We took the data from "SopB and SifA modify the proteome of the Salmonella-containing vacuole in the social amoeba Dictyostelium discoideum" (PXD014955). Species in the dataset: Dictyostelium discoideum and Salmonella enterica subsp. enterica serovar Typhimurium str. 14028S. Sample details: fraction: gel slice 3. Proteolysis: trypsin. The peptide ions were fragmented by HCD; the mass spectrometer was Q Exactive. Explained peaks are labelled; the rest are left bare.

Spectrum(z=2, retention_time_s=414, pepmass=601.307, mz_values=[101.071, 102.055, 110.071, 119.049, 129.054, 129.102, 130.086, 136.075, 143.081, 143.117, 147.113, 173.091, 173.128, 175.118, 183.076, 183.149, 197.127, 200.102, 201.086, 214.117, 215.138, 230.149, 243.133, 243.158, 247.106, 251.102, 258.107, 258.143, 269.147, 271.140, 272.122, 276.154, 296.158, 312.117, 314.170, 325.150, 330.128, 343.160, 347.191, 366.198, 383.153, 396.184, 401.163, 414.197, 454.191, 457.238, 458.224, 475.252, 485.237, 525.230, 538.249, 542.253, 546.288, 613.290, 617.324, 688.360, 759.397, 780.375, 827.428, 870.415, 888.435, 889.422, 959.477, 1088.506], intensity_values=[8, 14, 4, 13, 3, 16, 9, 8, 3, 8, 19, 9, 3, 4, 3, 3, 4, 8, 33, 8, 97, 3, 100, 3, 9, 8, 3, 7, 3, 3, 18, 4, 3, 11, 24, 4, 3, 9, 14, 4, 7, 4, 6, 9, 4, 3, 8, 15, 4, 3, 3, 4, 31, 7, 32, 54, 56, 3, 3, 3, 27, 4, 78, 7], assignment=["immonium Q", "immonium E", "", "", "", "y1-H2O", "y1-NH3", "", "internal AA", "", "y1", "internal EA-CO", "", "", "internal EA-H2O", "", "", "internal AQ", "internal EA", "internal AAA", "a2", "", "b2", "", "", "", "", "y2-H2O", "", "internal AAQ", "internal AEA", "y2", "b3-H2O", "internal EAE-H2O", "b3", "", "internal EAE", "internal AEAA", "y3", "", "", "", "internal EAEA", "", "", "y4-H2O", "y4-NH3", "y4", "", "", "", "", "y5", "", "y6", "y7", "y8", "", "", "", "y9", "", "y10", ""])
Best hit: LEAEAAAAQAEK (prob. 99%)
PTMs: none | Cleavages seen: 10 of 11 | Order not fixed by the main ion series: L1-E2